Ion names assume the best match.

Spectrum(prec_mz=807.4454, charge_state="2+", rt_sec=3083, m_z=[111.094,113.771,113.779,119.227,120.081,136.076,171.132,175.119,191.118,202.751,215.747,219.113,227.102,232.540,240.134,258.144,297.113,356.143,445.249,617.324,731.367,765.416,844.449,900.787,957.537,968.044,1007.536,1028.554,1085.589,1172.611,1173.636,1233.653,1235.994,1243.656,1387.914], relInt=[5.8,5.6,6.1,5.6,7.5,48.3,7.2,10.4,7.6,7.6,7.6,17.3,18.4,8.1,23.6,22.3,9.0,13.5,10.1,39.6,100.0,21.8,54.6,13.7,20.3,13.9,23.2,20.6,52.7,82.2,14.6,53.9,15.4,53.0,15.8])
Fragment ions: 175.119 [y1 +R], 731.367 [y7], 844.449 [y8 +L], 957.537 [y9 +L], 1028.554 [y10 +A], 1085.589 [y11 +G], 1172.611 [y12 +S], 1243.656 [y13 +A], 258.144 [b3 +GSL], 240.134 [b3-H2O]
Match: GSLLASGALLGADELAR, very strong, 99%
Monoisotopic mass: 1612.8784 Da
Precursor mass error: -1.4 ppm
Matched intensity: 53%
Protein's organism: Homo sapiens
Precursor neutral mass: 1612.876 Da

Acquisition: The sample was obtained from Homo sapiens. These are HCD spectra.